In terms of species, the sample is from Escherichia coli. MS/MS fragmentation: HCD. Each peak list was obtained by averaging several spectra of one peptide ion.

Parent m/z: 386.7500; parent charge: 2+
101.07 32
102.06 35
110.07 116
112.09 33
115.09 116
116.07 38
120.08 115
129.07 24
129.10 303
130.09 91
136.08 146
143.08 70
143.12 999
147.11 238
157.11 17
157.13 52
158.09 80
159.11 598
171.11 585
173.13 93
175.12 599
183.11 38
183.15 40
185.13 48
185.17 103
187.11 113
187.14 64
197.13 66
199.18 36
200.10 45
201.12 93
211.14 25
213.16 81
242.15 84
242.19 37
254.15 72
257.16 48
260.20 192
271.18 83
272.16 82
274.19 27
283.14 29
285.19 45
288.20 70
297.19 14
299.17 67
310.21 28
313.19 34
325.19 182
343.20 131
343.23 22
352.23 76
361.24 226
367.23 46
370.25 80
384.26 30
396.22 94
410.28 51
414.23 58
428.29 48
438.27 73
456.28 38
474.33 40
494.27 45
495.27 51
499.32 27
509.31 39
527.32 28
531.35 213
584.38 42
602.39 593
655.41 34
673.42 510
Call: VAAGLTLK
Confidence: very strong, 99%
Elemental formula: C35H65N9O10; Calculated monoisotopic mass: 771.4854 Da; Explained intensity: 56%
Annotation: 143.12 (a2), 602.39 (y6), 171.11 (b2), 673.42 (y7), 129.10 (y1-H2O), 147.11 (y1), 361.24 (y3), 531.35 (y5), 260.20 (y2), 343.20 (internal-AGLT), 115.09 (internal-AA-CO), 130.09 (y1-NH3), 242.15 (b3), 271.18 (a4), 272.16 (internal-GLT), 254.15 (internal-GLT-H2O), 143.08 (internal-AA), 299.17 (b4), 200.10 (internal-AAG), 584.38 (y6-H2O), 474.33 (y4), 242.19 (y2-H2O), 313.19 (internal-AAGL), 655.41 (y7-H2O), 101.07 (internal-AG-CO), 129.07 (internal-AG), 343.23 (y3-H2O)